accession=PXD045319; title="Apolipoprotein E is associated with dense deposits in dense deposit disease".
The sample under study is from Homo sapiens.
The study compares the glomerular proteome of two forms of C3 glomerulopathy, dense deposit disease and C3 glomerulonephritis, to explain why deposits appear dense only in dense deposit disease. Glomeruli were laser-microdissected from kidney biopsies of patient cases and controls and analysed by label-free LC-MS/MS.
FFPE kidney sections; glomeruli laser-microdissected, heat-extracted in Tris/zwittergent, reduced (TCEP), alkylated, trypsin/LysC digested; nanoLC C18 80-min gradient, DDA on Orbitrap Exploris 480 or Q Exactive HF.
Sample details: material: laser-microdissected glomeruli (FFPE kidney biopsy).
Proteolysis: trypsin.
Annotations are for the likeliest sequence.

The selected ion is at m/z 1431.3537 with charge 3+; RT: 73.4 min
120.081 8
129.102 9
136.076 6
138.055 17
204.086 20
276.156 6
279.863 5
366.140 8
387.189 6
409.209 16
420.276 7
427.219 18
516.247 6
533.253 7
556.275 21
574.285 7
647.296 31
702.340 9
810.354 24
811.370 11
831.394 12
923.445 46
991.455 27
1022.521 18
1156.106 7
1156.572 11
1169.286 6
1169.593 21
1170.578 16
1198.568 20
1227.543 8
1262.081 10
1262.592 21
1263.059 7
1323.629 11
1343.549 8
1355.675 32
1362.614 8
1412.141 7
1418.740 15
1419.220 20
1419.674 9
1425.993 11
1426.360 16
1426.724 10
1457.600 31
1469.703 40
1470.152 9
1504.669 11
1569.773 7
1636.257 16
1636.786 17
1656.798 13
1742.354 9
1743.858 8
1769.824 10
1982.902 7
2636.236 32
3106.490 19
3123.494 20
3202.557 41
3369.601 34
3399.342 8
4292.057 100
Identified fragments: 276.156 y2 +EK, 533.253 y4 +QE, 647.296 y5 +N, 810.354 y6 +Y, 923.445 y7 +L, 1022.521 y8 +V, 1169.593 y9 +F, 1355.675 y11 +SV, 1569.773 y13 +VD, 1656.798 y14 +S, 3202.557 y28, 427.219 b4, 574.285 b5 +F, 702.340 b6 +Q, 831.394 b7 +E, 1227.543 b10 +C[Carbamidomethyl]VH, 1457.600 b12 +DD, 991.455 b17^2, 1262.081 b22^2, 2636.236 b23 +L, 3123.494 b28, 3369.601 b30 +FV, 129.102 y1-H2O, 387.189 y3-H2O, 409.209 b4-H2O, 556.275 b5-H2O, 3106.490 b28-NH3, 4292.057 precursor, 120.081 immonium F, 136.076 immonium Y, 1262.592 b22^2 M+1
Ranking:
#1 [Gln->pyro-Glu]-QTITFQEC[Carbamidomethyl]VHDDSRPALPSTQQLSVDSVFVLYNQEEK (0.99)
Calculated monoisotopic mass: 4291.0379 Da; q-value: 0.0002; Protein match: Nidogen-1 (NID1, P14543); Position in protein: 611-647; Taxon: Homo sapiens; Neutral mass: 4291.039 Da; Residues the ladder does not order: Q1-T4, C8-V9, S13-L17, P18-Q22, V25-D26, S27-V28, Q34-E35, E36-K37